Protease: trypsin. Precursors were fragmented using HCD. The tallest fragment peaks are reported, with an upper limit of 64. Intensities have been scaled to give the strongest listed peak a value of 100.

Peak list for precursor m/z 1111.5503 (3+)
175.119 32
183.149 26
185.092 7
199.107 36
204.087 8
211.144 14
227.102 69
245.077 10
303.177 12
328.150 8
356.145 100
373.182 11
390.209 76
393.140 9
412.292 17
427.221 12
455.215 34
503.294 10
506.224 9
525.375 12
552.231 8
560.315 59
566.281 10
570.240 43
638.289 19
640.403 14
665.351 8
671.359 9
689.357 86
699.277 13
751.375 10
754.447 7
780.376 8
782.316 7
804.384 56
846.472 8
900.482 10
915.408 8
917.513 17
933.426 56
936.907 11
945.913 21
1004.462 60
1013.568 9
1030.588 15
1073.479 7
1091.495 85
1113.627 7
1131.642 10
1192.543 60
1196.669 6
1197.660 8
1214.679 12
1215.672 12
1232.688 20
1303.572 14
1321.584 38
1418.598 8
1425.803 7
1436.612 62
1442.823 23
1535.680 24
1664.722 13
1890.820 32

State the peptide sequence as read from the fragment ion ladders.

Precursor record: m/z 1111.5503 | charge 3+ | neutral mass 3331.629 Da.

We read the y series from the C-terminus, starting from water plus a proton (19.018):
y1 175.119: +156.101 = R
y2 303.177: +128.058 = Q
y3 390.209: +87.032 = S
y4 503.294: +113.085 = L/I
y5 560.315: +57.021 = G
y6 689.357: +129.042 = E
y7 804.384: +115.027 = D
y8 933.426: +129.042 = E
y9 1004.462: +71.036 = A
y10 1091.495: +87.033 = S
y11 1192.543: +101.048 = T
y12 1321.584: +129.041 = E
y13 1436.612: +115.028 = D
y14 1535.680: +99.068 = V
y15 1664.722: +129.042 = E
y17 1890.820: +226.098 = perhaps E + P (order unknown)
Delta (MH+ - last y): 1441.82 = residues not identified by this step

b fragments, read from the N-terminus, starting with one proton (1.007):
b 412.292: +411.285 = residues not identified by this step
b 525.375: +113.083 = L/I
b 640.403: +115.028 = D
b 754.447: +114.044 = N
b 917.513: +163.066 = Y
b 1030.588: +113.075 = L/I
b 1131.642: +101.054 = T
b 1232.688: +101.046 = T
b 1442.823: +210.135 = perhaps L/I + P (order unknown)

Partial sequence: <gap 411.285>LDNYLTT<gap 210.135><gap 226.098>EVDETSAEDEGLSQR. Any L could be I.

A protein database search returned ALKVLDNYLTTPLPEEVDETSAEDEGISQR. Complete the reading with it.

Gap 411.285 -> ALKV (411.285)
Gap 210.135 -> PL (210.137)
Gap 226.098 -> PE (226.095)
Peptide mass: 3331.631 Da (calculated).

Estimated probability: 0.99
Interpreted peaks: {"y1": 175.119, "internal PL-CO": 183.149, "internal TP": 199.107, "internal PL": 211.144, "internal PE": 227.102, "internal DE": 245.077, "y2": 303.177, "internal PEE": 356.145, "y3-NH3": 373.182, "y3": 390.209, "internal DNY": 393.140, "b4": 412.292, "internal PEEV": 455.215, "y4": 503.294, "internal LDNY": 506.224, "b5": 525.375, "y5": 560.315, "internal PLPEE": 566.281, "internal PEEVD": 570.240, "b6": 640.403, "internal PLPEEV": 665.351, "y6": 689.357, "internal PEEVDE": 699.277, "b7": 754.447, "y7": 804.384, "b8-NH3": 900.482, "y8-H2O": 915.408, "b8": 917.513, "y8": 933.426, "y17-H2O 2+": 936.907, "y17 2+": 945.913, "y9": 1004.462, "b9-NH3": 1013.568, "b9": 1030.588, "y10-H2O": 1073.479, "y10": 1091.495, "b10-H2O": 1113.627, "b10": 1131.642, "y11": 1192.543, "b11-H2O": 1214.679, "b11-NH3": 1215.672, "b11": 1232.688, "y12-H2O": 1303.572, "y12": 1321.584, "y13-H2O": 1418.598, "b13-NH3": 1425.803, "y13": 1436.612, "b13": 1442.823, "y14": 1535.680, "y15": 1664.722, "y17": 1890.820}